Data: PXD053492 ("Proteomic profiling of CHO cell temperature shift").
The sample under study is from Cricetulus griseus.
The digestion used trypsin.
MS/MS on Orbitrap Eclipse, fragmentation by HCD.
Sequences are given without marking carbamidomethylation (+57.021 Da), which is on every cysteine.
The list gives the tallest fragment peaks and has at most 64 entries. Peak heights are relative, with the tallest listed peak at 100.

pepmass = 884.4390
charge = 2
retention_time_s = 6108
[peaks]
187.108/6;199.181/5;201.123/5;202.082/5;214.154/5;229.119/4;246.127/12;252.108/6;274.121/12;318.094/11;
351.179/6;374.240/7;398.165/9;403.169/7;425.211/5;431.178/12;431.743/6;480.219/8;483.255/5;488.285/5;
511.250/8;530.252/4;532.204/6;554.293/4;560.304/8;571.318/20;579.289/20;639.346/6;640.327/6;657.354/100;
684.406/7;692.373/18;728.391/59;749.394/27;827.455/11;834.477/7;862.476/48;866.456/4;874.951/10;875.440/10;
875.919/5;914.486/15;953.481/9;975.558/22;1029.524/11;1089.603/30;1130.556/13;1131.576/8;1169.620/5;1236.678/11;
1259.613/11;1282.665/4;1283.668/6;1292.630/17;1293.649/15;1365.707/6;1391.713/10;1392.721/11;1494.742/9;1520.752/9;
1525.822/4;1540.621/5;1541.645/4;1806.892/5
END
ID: CLEEFPNLKDFISR [medium]; alternatively CLEEFNPLKDFISR [very low]
Neutral mass: 1766.863 Da
Fragment annotation for the first candidate: 246.127 a2, 274.121 b2, 403.169 b3, 532.204 b4, 875.440 prec-H2O^2+, 875.919 prec-NH3^2+, 1089.603 y9, 1236.678 y10, 1365.707 y11, 1494.742 y12
Probably co-isolated: HNVEVLGILSDDVETDSVAPGENLK (3+), giving 252.108 b2, 351.179 b3, 374.240 y3, 480.219 b4, 560.304 y5, 579.289 b5, 657.354 y6, 692.373 b6, 728.391 y7, 749.394 b7, 827.455 y8, 862.476 b8, 914.486 y9, 975.558 b9, 1029.524 y10, 1259.613 y12, 1391.713 b13, 1520.752 b14